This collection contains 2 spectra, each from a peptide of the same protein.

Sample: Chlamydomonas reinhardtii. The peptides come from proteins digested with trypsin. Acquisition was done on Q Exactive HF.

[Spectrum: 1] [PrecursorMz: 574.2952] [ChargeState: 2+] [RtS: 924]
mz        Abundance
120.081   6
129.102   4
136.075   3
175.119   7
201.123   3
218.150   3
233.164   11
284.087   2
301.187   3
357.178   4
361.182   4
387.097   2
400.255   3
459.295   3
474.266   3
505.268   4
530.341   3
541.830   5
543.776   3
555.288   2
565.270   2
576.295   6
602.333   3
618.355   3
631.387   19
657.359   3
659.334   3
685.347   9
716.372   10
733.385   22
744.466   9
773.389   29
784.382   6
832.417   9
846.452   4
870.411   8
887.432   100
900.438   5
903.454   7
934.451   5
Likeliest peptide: FINGNQLGER
Match confidence: high, 99%
Interpreted peaks: {"120.081": "F immonium", "175.119": "y1", "233.164": "a2", "361.182": "y3", "474.266": "y4", "716.372": "y6", "773.389": "y7", "870.411": "y8-NH3", "887.432": "y8"}

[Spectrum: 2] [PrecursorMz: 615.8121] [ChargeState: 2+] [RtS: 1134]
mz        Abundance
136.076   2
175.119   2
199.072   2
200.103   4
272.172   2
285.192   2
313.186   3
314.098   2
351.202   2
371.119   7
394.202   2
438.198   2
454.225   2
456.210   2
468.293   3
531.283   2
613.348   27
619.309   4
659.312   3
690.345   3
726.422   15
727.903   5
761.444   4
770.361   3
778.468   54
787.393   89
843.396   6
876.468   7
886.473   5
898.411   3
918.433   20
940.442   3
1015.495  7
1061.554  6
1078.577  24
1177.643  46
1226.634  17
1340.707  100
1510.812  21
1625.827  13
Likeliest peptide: GAALMPASEVER
Match confidence: high, 99%
Interpreted peaks: {"175.119": "y1", "200.103": "b3", "285.192": "a4", "313.186": "b4", "394.202": "y7(2+)", "619.309": "y5", "690.345": "y6", "770.361": "y7-NH3", "787.393": "y7", "918.433": "y8"}

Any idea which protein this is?
Bacterial surface antigen (D15) domain-containing protein (CHLRE_03g175200v5, A8IE32).

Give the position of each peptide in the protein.
GAALMPASEVER (253-264), FINGNQLGER (600-609).

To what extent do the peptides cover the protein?
3% coverage, from 22 of 798 residues.